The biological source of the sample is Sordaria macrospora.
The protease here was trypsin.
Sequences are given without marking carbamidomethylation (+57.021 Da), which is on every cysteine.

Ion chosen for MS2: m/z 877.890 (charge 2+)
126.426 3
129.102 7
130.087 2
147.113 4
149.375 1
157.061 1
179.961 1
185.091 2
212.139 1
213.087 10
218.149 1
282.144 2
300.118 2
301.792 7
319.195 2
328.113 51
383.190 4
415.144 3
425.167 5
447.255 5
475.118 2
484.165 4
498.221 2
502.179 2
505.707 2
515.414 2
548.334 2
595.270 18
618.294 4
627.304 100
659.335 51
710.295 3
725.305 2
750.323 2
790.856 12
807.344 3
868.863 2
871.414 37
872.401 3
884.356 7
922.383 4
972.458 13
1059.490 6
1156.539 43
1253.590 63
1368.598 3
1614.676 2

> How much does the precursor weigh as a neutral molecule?
1753.765 Da [(m/z − 1.00728) × 2].

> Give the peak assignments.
{"y1 +K": 147.113, "y2 +A": 218.149, "y3 +T": 319.195, "y4 +Q": 447.255, "y6 +PD": 659.335, "y8 +PD": 871.414, "y9 +T": 972.458, "y10 +S": 1059.490, "y11 +P": 1156.539, "y12 +P": 1253.590, "y12++": 627.304, "y15++ +PDD": 790.856, "b5": 502.179, "b9": 884.356, "y1-H2O": 129.102, "y1-NH3": 130.087, "y12-H2O++": 618.294, "b2-H2O": 157.061, "b5-H2O": 484.165, "internal-SP": 185.091, "internal-PD": 213.087, "internal-PPS": 282.144, "internal-SPD": 300.118, "internal-PDD": 328.113, "internal-PPST": 383.190, "internal-SPDD": 415.144, "internal-PDDP": 425.167, "internal-PSTPD": 498.221, "internal-PPSTPD": 595.270}

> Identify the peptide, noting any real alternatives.
SSPDDPPSTPDPDQTAK - 99%

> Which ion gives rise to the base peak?
The m/z 627.304 peak is y12++, meaning the last 12 residues (PPSTPDPDQTAK), charge 2+.

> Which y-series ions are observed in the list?
y1, y2, y3, y4, y6, y8, y9, y10, y11, y12 and y15.